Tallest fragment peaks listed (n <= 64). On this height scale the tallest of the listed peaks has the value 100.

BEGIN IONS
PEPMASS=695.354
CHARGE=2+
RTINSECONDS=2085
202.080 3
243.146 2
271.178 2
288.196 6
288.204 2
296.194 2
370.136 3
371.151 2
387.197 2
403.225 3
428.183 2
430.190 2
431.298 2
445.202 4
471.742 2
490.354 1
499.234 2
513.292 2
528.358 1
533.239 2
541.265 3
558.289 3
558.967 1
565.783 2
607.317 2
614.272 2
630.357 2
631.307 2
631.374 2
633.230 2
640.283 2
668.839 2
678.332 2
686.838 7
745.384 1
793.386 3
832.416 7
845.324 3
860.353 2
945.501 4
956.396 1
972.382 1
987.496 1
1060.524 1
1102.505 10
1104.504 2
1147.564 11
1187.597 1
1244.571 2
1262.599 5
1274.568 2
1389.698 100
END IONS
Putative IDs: {"KNSDISDNLDLR": 0.99}
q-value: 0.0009 | Cleavage: one end was not made by the enzyme | Order taken from the database: N8-L9, L11-R12
What each peak is: {"b2": 243.146, "y2-NH3": 271.178, "y2": 288.204, "y3": 403.225, "b4-NH3": 428.183, "int NSDI": 430.190, "b4": 445.202, "b5-NH3": 541.265, "b5": 558.289, "y5": 630.357, "y11++": 631.307, "parent-NH3++": 686.838, "y6": 745.384, "y7": 832.416, "y8": 945.501, "y9": 1060.524, "b10": 1102.505, "y10": 1147.564, "y11-NH3": 1244.571, "parent": 1389.698}

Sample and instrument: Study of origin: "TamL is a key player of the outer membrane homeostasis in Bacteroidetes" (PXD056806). Sample source (organism): Flavobacterium johnsoniae. enzyme=trypsin. The experiment used timsTOF Pro as its mass spectrometer.